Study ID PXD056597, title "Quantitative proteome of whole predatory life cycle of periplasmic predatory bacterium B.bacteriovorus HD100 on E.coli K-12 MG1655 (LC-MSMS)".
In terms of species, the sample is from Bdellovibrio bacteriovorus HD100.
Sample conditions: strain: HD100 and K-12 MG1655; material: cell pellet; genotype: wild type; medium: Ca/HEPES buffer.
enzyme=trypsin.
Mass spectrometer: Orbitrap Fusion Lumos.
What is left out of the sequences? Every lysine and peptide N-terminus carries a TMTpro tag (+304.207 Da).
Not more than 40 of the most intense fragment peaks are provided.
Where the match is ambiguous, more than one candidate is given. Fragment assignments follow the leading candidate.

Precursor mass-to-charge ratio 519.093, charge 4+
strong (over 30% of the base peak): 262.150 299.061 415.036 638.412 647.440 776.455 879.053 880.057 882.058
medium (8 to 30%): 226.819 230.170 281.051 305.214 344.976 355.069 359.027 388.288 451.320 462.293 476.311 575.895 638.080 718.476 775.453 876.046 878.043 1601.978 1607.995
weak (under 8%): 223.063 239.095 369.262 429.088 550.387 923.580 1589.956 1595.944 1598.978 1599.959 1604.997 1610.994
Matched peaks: 451.320 y1 +K; 550.387 y2 +V; 647.440 y3 +P; 718.476 y4 +A; 575.895 y5²⁺ +K; 369.262 b1²⁺ +K; 923.580 b3 +AD; 462.293 b3²⁺; 476.311 b5³⁺ +KA; 305.214 whole tag
Candidates, best first:
1. KADKAPVK, probability 99%
Modified residues: only the fixed ones | Formula: C70[13C]28H169N15[15N]8O23 | Calculated mass: 2072.3464 Da | Share of listed intensity explained: 18% | Backbone bonds with an ion: 6 of 7 | Precursor neutral mass: 2072.343 Da | Residues whose order the peaks leave open: A2-D3